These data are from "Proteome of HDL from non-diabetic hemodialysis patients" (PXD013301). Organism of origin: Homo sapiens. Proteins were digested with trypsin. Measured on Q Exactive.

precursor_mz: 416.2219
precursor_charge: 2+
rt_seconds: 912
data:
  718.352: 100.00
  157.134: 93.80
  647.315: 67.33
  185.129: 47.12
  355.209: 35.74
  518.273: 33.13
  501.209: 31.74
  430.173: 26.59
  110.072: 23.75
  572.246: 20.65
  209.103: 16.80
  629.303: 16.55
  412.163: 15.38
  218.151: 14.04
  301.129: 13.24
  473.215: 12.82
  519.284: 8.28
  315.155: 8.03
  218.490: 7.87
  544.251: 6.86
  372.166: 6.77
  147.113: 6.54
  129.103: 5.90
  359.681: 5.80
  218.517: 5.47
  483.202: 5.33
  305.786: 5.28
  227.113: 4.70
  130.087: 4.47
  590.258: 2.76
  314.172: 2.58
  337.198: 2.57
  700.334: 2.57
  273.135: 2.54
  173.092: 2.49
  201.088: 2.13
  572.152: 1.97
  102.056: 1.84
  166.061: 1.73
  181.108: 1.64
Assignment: LAEYHAK (0.99)
PTMs: none; Molecular formula: C38H58N10O11; Explained intensity: 87%; Bond coverage: 6 of 6; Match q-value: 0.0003; Measured neutral mass: 830.429 Da; Residues the ladder does not order: none
Peak identities: 147.113 -> y1 +K | 218.151 -> y2 +A | 355.209 -> y3 +H | 518.273 -> y4 +Y | 647.315 -> y5 +E | 718.352 -> y6 +A | 359.681 -> y6 2+ | 185.129 -> b2 +LA | 314.172 -> b3 +E | 129.103 -> y1-H2O | 130.087 -> y1-NH3 | 337.198 -> y3-H2O | 629.303 -> y5-H2O | 315.155 -> y5-H2O 2+ | 157.134 -> a2 | 173.092 -> internal-AE-CO | 181.108 -> internal-HA-CO | 201.088 -> internal-AE | 209.103 -> internal-HA | 273.135 -> internal-YH-CO | 301.129 -> internal-YH | 372.166 -> internal-YHA | 412.163 -> internal-EYH-H2O | 430.173 -> internal-EYH | 501.209 -> internal-AEYH | 102.056 -> imm. E | 110.072 -> imm. H